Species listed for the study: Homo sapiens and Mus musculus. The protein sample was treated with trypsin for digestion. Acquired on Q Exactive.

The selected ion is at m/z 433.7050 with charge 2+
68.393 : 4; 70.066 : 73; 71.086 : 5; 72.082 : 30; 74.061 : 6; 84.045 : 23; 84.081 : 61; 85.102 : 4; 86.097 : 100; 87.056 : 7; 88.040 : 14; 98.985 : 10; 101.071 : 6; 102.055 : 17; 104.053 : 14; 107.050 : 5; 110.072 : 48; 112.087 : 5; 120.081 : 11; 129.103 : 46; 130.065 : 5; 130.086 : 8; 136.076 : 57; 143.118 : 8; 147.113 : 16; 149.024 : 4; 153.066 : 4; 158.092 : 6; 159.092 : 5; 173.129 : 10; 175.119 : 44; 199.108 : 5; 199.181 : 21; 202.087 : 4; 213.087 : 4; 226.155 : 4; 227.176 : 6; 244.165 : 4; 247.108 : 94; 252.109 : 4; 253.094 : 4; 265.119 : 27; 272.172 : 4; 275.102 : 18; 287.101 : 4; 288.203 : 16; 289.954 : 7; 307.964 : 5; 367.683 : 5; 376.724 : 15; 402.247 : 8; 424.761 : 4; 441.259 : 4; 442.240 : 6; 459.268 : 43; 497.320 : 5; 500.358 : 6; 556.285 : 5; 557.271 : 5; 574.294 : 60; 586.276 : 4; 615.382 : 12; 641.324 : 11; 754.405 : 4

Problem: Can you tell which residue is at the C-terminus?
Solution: Residue: arginine (R).

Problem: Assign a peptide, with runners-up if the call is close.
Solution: EYDGNIR, confident

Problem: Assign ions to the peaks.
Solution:
mz,ion
175.119,y1
288.203,y2
402.247,y3
459.268,y4
574.294,y5
158.092,y1-NH3
441.259,y4-H2O
442.240,y4-NH3
556.285,y5-H2O
557.271,y5-NH3
275.102,b2-H2O
102.055,a1
265.119,a2
287.101,internal DGN
84.045,imm(E-H2O)
86.097,imm(L/I)
87.056,imm(N)
88.040,imm(D)
112.087,imm(R-NH3)
136.076,imm(Y)

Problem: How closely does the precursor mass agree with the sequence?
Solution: We calculate m/z 433.7038, so the error is +2.8 ppm.

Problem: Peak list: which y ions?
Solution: y1, y2, y3, y4 and y5.